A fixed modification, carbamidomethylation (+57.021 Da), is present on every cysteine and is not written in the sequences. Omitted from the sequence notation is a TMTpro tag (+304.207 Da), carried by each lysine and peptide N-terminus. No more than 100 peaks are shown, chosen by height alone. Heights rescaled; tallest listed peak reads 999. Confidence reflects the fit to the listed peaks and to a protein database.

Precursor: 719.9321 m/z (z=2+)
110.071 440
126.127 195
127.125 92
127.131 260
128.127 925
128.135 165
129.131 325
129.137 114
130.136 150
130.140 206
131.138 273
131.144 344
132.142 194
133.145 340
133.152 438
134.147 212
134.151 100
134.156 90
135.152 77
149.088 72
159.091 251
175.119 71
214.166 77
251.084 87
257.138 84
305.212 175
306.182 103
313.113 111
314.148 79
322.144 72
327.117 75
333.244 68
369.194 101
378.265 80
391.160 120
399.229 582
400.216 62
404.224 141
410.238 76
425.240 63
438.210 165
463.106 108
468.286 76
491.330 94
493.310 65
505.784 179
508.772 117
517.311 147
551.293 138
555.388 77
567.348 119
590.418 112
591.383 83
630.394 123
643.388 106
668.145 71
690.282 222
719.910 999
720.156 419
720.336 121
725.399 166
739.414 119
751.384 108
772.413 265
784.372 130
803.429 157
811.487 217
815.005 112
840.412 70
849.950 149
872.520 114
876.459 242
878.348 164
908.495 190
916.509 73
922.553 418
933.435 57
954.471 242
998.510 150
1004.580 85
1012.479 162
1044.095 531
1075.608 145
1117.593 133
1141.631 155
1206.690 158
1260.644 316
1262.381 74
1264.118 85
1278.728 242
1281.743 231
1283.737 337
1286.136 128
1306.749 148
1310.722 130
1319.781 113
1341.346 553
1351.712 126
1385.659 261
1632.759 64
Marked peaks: {"175.119": "y1", "404.224": "y3", "517.311": "y4", "630.394": "y5", "872.520": "y7", "468.286": "b1", "567.348": "b2", "922.553": "b5", "305.212": "tag ion", "126.127": "reporter ion", "127.125": "reporter ion", "127.131": "reporter ion", "128.127": "reporter ion", "128.135": "reporter ion", "129.131": "reporter ion", "129.137": "reporter ion", "130.136": "reporter ion", "130.140": "reporter ion", "131.138": "reporter ion", "131.144": "reporter ion", "132.142": "reporter ion", "133.145": "reporter ion", "133.152": "reporter ion", "134.147": "reporter ion", "134.151": "reporter ion", "134.156": "reporter ion", "135.152": "reporter ion"}
Candidate peptides: {"YVLELLQTR": "high"}
Modifications: only the fixed ones | Monoisotopic mass: 1437.8516 Da | Share of listed intensity explained: 32% | Backbone bonds with an ion: 6 of 8 | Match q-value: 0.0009 | Protein's organism: Homo sapiens

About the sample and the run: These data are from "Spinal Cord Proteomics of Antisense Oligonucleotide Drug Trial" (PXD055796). Sampled organism(s): Homo sapiens. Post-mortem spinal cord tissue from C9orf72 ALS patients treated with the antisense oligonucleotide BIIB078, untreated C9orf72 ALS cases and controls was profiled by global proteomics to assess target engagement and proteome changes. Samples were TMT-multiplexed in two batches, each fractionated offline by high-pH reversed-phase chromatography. The sample: run type: fraction series; material: spinal cord tissue; extract: high-pH reversed-phase peptide fraction; fraction: 25. Proteins were subjected to digestion with trypsin. Mass spectrometer Orbitrap Astral, fragmentation HCD.